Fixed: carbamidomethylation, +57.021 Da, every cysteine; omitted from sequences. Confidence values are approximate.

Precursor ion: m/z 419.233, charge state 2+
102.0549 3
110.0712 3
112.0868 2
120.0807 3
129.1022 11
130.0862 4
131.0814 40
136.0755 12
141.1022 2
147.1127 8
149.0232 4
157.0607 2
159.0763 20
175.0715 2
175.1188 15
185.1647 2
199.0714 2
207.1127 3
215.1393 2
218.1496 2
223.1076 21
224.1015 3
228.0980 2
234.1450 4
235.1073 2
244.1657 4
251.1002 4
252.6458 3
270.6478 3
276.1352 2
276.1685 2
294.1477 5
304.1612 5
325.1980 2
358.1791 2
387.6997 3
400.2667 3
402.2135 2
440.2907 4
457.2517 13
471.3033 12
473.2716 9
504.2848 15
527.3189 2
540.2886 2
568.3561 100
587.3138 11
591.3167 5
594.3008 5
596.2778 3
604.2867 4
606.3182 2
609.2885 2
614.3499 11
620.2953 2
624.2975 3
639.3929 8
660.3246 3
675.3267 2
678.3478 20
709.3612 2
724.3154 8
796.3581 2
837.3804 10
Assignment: (pyro)-QSAPARPK
Assignment confidence: very strong
Other contenders: none in contention
Modifications: cyclisation to pyroglutamate on the N-terminus
Molecular formula: C36H60N12O11
Calculated monoisotopic mass: 836.4505 Da
Intensity explained: 34%
Fragment annotation: y5 at 568.3561; y4 at 471.3033; y1-H2O at 129.1022; y6 at 639.3929; y1 at 147.1127; b6 at 594.3008; y2 at 244.1657; y1-NH3 at 130.0862; y3 at 400.2667; int(PAR) at 325.1980; b2 at 199.0714; y5-NH3++ at 276.1685; Imm-R-NH3 at 112.0868

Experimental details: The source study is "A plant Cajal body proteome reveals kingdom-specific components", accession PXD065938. Material from Nicotiana benthamiana was analysed. Proteolytic enzyme: trypsin. Charge deconvolution was applied to those fragments whose charge was readable.